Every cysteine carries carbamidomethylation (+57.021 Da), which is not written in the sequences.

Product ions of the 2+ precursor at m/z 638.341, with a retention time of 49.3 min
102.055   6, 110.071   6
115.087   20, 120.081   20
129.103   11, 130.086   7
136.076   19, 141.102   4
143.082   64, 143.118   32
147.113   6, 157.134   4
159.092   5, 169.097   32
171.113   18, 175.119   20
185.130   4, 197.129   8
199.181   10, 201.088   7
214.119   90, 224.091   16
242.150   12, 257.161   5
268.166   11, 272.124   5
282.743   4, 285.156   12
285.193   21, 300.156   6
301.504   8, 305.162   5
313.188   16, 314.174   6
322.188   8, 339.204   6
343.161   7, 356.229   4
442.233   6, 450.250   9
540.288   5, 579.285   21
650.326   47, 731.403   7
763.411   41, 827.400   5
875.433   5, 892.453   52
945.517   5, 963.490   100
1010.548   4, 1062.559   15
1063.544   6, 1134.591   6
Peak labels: 175.12: y1 +R, 322.19: y2 +F, 450.25: y3 +Q, 579.29: y4 +E, 650.33: y5 +A, 763.41: y6 +L, 892.45: y7 +E, 963.49: y8 +A, 1062.56: y9 +V, 143.08: b2 +AA, 214.12: b3 +A, 313.19: b4 +V, 305.16: y2-NH3, 875.43: y7-NH3, 115.09: a2, 285.19: a4, 143.12: internal AV-CO, 157.13: internal LA-CO, 171.11: internal AV, 185.13: internal LA, 201.09: internal AE, 242.15: internal AAV, 300.16: internal VAE, 314.17: internal AEL, 442.23: internal LAEQ, 102.06: immonium E, 120.08: immonium F
Leading candidate: AAAVAELAEQFR
Match probability: 99%
Other possibilities: none
Modifications: none; Formula: C56H90N16O18; Calculated monoisotopic mass: 1274.6619 Da; Share of listed intensity explained: 74%; Bond coverage: 10 of 11; Measured neutral mass: 1274.667 Da

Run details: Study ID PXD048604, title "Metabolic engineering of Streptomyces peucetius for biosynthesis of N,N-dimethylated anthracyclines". The sample analysed here came from Streptomyces peucetius subsp. caesius. Proteolysis was carried out with trypsin. MS instrument: Q Exactive HF | fragmentation: HCD.